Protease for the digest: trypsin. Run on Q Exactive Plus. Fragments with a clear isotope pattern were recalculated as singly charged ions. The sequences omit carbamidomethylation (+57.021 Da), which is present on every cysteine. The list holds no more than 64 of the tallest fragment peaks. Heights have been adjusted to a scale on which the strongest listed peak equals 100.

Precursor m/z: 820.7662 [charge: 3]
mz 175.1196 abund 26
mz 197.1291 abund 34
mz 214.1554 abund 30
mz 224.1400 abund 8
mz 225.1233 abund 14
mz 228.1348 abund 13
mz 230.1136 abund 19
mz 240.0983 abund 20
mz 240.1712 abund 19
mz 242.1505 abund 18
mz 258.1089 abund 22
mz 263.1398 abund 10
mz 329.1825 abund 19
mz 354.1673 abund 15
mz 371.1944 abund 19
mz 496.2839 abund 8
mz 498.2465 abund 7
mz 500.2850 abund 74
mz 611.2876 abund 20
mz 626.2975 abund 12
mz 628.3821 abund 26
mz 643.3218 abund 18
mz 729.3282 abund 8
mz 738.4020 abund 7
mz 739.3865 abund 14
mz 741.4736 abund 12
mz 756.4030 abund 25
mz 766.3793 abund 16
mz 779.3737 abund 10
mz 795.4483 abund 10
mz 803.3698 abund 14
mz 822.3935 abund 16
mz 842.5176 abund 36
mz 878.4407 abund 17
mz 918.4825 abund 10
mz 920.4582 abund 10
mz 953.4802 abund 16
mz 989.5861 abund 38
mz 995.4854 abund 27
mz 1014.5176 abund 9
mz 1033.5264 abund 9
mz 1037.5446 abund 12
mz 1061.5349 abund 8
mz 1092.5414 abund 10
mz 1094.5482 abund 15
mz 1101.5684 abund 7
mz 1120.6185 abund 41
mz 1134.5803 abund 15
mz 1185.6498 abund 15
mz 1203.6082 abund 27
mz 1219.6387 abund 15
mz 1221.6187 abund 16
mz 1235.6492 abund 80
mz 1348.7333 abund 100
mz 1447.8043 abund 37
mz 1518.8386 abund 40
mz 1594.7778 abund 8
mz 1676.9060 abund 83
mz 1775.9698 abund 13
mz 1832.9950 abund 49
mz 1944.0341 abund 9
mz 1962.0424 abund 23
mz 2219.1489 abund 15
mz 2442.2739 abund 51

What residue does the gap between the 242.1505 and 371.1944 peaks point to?
Here the gap is 129.0439, a match for glutamate (E) with its residue mass of 129.0426.

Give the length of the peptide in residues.
Its length is 22 residues.

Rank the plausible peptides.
{"QLEQEGVSAAVIDMFTLKPIDR": 0.99}

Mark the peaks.
y1 175.1196, a2 214.1554, b2-H2O 224.1400, b2-NH3 225.1233, internal SAA 230.1136, internal EQ-H2O 240.0983, b2 242.1505, internal EQ 258.1089, internal VSAA 329.1825, b3-NH3 354.1673, b3 371.1944, y4 500.2850, y5 628.3821, b7-H2O 766.3793, y14++ 795.4483, y7 842.5176, y8 989.5861, b10-H2O 995.4854, b11-H2O 1094.5482, y20-NH3++ 1101.5684, y9 1120.6185, b21-H2O++ 1134.5803, y10 1235.6492, y11 1348.7333, y12 1447.8043, y13 1518.8386, y15 1676.9060, y16 1775.9698, y17 1832.9950, y18-H2O 1944.0341, y18 1962.0424, y20 2219.1489

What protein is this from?
Transketolase (TUM16652_16550, A0ABD0BNZ6), residues 218 to 239 (shared; other genes: 7).

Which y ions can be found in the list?
y1, y4, y5, y7, y8, y9, y10, y11, y12, y13, y14, y15, y16, y17, y18 and y20.